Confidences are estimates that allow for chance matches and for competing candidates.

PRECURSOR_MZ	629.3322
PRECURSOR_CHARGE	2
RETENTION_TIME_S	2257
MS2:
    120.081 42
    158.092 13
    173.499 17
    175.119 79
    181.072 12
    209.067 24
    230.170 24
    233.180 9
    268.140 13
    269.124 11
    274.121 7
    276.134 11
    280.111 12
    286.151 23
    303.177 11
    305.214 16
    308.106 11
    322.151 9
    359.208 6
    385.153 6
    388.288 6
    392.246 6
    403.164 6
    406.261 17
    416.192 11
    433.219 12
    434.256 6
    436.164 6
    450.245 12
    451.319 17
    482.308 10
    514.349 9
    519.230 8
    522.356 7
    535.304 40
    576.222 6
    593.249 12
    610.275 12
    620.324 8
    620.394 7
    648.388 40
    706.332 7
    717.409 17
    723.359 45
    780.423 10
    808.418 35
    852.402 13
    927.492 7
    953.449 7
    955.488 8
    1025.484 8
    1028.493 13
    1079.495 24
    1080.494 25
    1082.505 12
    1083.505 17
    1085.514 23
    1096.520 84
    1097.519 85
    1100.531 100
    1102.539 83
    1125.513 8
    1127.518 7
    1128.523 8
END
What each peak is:
- y1, 175.119
- y5, 723.359
- imm. F, 120.081
- b3, 648.388
- b2, 535.304
- b4, 808.418
- y2-NH3, 286.151
- b1, 406.261
- cleaved tag, 305.214
- y1-NH3, 158.092
- y6, 852.402
- y3-NH3, 433.219
- y4, 610.275
- y3, 450.245
- y4-NH3, 593.249
- y2, 303.177
- a4, 780.423
- b5, 955.488
- precursor-H2O++, 620.324
- y5-NH3, 706.332
- a5, 927.492
- a3, 620.394
- internal ELC(cam), 403.164
- internal C(cam)FQ, 436.164
- internal ELC(cam)-H2O, 385.153
Match: (tmtpro)-TELC(cam)FQR - very strong
Modified residues: a TMTpro tag on the N-terminus and carbamidomethylation on C4 | Chemical formula: C48[13C]7H89N13[15N]2O16S | Theoretical neutral mass: 1256.6508 Da | Precursor mass error: -0.8 ppm | Share of listed intensity explained: 39% | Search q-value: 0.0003 | Measured neutral mass: 1256.650 Da | Order not fixed by the main ion series: none

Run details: Taxonomy: Rattus norvegicus. Sample details: material: whole brain. Digestion protease: trypsin. Tandem mass spectra were obtained on Orbitrap Fusion by means of HCD fragmentation.